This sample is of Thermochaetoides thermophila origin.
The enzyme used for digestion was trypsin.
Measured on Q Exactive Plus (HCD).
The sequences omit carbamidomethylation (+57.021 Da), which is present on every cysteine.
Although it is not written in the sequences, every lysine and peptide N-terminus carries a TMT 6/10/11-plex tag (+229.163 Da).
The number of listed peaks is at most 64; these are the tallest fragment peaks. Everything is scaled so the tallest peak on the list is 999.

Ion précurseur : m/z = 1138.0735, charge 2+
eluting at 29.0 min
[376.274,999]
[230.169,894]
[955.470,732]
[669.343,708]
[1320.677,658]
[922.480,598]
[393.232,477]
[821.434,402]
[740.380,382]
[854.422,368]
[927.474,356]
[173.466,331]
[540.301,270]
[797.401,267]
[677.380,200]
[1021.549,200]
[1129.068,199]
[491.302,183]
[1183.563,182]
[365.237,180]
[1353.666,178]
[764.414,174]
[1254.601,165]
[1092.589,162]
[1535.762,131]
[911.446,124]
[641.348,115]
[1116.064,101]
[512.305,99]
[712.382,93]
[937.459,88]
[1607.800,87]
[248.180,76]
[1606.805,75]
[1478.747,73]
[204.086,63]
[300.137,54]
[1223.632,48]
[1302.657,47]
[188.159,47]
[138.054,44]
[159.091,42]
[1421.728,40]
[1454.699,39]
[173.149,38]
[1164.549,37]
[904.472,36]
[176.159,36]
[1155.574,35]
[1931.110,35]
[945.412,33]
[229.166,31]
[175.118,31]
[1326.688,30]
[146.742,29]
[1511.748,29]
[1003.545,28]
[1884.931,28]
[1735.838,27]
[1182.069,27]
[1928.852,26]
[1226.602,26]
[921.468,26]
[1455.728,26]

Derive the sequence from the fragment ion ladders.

Precursor neutral mass is 2274.132 Da (m/z 1138.0735, charge state 2+).

y series (read from the C-terminus; start 19.018, water plus a proton):
y1 376.274: +357.256 = K(+229.16)
y2 491.302: +115.028 = D
y3 677.380: +186.078 = W
y4 764.414: +87.034 = S
y5 821.434: +57.020 = G
y6 922.480: +101.046 = T
y7 1021.549: +99.069 = V
y8 1092.589: +71.040 = A
y9 1223.632: +131.043 = M
y10 1320.677: +97.045 = P
y11 1421.728: +101.051 = T
y12 1478.747: +57.019 = G
y13 1535.762: +57.015 = G
y14 1606.805: +71.043 = A
y15 1735.838: +129.033 = E
What is left from the last y ion to MH+: 539.30 = a mass that would fit F + Y, after taking off the terminal +229.16

Series: b; read from: N-terminus; start: a proton (1.007):
b1 393.232: +392.225 = Y with the terminal +229.16
b2 540.301: +147.069 = F
b3 669.343: +129.042 = E
b4 740.380: +71.037 = A
b5 797.401: +57.021 = G
b6 854.422: +57.021 = G
b7 955.470: +101.048 = T
b9 1183.563: +228.093 = a mass that would fit D + L/I, or E + V, or M + P, or N + N
b10 1254.601: +71.038 = A
b11 1353.666: +99.065 = V
b13 1511.748: +158.082 = a mass that would fit A + S, or G + T

The matching sequence is YFEAGGTPMAVTGSWDK, which has a calculated mass of 2274.140 Da.

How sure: confident, 99%
Peak labels: imm W at 159.091, tag ion at 230.169, int(PMA) at 300.137, a1 at 365.237, y1 at 376.274, b1 at 393.232, y2 at 491.302, a2 at 512.305, b2 at 540.301, a3 at 641.348, b3 at 669.343, y3 at 677.380, a4 at 712.382, b4 at 740.380, y4 at 764.414, b5 at 797.401, y5 at 821.434, b6 at 854.422, y6-H2O at 904.472, y6 at 922.480, a7 at 927.474, b7-H2O at 937.459, b7 at 955.470, y7-H2O at 1003.545, y7 at 1021.549, y8 at 1092.589, prec-H2O(2+) at 1129.068, a9 at 1155.574, b9 at 1183.563, y9 at 1223.632, a10 at 1226.602, b10 at 1254.601, y10-H2O at 1302.657, y10 at 1320.677, b11 at 1353.666, y11 at 1421.728, y12 at 1478.747, b13 at 1511.748, y13 at 1535.762, y14 at 1606.805, y14 iso1 at 1607.800, y15 at 1735.838